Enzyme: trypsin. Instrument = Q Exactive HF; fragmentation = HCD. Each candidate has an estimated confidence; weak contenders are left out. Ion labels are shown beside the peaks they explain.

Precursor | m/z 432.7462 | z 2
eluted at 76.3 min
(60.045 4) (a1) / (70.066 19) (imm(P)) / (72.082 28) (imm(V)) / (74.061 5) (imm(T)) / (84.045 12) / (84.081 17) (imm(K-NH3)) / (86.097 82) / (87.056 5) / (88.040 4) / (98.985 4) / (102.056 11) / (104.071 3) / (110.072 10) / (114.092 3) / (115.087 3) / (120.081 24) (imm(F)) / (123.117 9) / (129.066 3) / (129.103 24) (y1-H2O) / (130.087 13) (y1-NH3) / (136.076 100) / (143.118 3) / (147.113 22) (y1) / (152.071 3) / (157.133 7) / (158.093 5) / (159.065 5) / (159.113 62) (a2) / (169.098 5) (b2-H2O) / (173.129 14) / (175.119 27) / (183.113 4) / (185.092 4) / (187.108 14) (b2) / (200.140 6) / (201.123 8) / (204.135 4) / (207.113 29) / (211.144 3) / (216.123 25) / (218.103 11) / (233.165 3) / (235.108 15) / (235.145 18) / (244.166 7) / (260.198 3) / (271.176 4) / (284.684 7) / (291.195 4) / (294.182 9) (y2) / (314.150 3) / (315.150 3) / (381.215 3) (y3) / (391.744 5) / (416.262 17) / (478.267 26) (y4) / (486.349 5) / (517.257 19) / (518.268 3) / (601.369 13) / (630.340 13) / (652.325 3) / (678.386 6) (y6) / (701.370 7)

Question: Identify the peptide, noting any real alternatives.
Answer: SVTVPSFK
Certainty: probable, 95%

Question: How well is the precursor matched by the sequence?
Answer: The expected m/z is 432.7449, making the error +3.0 ppm.

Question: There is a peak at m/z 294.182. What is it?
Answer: The peak at m/z 294.182 is the ion y2, which here means the last 2 residues (FK), charge 1+.